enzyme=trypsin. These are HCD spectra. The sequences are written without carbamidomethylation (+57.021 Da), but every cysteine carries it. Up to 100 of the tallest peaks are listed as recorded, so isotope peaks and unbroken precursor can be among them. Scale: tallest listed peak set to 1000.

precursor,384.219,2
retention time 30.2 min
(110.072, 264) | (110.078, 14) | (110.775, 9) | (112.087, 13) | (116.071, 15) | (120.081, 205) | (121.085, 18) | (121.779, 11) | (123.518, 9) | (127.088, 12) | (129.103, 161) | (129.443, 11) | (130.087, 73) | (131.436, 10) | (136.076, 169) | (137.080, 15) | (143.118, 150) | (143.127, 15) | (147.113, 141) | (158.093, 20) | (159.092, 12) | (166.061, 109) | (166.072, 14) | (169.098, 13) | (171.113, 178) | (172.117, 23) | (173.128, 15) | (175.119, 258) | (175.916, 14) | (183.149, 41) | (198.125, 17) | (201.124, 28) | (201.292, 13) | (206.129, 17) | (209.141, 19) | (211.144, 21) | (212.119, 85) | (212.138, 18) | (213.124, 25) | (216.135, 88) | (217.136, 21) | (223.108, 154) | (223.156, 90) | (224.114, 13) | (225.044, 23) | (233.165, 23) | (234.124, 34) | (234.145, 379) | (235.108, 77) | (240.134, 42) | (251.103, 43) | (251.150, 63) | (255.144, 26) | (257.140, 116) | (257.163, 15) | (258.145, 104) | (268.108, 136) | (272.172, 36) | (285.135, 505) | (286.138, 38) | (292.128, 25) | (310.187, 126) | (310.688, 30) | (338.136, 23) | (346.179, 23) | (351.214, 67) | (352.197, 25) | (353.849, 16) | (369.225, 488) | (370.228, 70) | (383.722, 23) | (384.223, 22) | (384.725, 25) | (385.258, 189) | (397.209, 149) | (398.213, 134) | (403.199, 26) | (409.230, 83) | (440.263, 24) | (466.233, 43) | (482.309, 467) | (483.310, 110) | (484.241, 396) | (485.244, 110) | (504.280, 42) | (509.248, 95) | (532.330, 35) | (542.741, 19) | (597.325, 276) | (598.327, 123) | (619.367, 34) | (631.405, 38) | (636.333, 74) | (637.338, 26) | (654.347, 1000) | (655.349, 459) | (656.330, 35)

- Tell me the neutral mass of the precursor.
  It comes to 766.423 Da, via (m/z − 1.00728) × 2.

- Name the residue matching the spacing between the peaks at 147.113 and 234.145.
  For a gap of 87.032, the match is serine (S), with residue mass 87.032.

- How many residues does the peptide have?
  7 residues.

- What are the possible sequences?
  LGLSYSK
How sure: 0.99

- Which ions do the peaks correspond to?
  129.103 [y1-H2O], 130.087 [y1-NH3], 136.076 [imm Y], 137.080 [imm Y M+1], 143.118 [a2], 147.113 [y1], 171.113 [b2], 172.117 [b2 M+1], 173.128 [int. LS-CO], 201.124 [int. LS], 216.135 [y2-H2O], 217.136 [y2-H2O M+1], 223.108 [int. SY-CO], 224.114 [int. SY-CO M+1], 234.145 [y2], 240.134 [int. GLS-H2O], 251.103 [int. SY], 258.145 [int. GLS], 338.136 [int. SYS], 397.209 [y3], 466.233 [y4-H2O], 484.241 [y4], 485.244 [y4 M+1], 597.325 [y5], 598.327 [y5 M+1], 636.333 [y6-H2O], 637.338 [y6-H2O M+1], 654.347 [y6], 655.349 [y6 M+1]